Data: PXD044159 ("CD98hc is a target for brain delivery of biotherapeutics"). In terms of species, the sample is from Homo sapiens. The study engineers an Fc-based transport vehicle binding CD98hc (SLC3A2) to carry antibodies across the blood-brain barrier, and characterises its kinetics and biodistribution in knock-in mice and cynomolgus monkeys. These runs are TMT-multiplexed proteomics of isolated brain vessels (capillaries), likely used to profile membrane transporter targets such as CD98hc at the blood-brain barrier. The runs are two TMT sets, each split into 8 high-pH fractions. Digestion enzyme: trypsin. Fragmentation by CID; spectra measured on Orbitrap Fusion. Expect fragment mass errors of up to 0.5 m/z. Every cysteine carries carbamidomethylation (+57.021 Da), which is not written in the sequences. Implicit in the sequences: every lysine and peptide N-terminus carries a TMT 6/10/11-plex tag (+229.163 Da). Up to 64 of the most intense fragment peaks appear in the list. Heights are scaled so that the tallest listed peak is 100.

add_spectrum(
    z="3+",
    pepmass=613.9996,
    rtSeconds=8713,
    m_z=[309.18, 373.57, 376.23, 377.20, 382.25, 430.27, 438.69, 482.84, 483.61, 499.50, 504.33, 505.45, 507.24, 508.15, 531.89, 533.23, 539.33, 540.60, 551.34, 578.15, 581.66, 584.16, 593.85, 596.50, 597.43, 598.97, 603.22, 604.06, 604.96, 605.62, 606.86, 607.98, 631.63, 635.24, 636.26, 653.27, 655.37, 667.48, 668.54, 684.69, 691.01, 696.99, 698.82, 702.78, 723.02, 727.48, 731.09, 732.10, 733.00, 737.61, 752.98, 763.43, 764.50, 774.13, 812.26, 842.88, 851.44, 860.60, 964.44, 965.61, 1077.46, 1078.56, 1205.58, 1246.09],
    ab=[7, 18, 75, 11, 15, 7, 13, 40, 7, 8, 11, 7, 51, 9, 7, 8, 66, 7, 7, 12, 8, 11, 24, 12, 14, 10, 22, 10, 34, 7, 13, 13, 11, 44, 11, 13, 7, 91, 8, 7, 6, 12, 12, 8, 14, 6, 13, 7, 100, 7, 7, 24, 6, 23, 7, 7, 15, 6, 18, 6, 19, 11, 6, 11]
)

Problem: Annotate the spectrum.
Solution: y1 (376.23) | y2 (507.24) | y3 (635.24) | y4 (763.43) | y4^2 (382.25) | y5^2 (438.69) | b5 (851.44) | b6 (964.44) | b6^2 (482.84) | b7 (1077.46) | b7^2 (539.33) | b8 (1205.58) | b8^2 (603.22) | b9^2 (667.48) | b10^2 (733.00) | prec-H2O^3 (607.98) | y1 M+1 (377.20) | y2 M+1 (508.15) | y3 M+1 (636.26) | y4 M+1 (764.50) | b6 M+1 (965.61) | b7 M+1 (1078.56)

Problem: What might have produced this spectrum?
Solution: EGFCQLLQQMK
Match confidence: near certain, 99%
Also possible: n/a

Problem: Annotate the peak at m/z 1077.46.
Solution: The peak at m/z 1077.46 comes from b7, that is, the first 7 residues (EGFCQLL), charge 1+.

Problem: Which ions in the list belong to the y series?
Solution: y1, y2, y3, y4 and y5.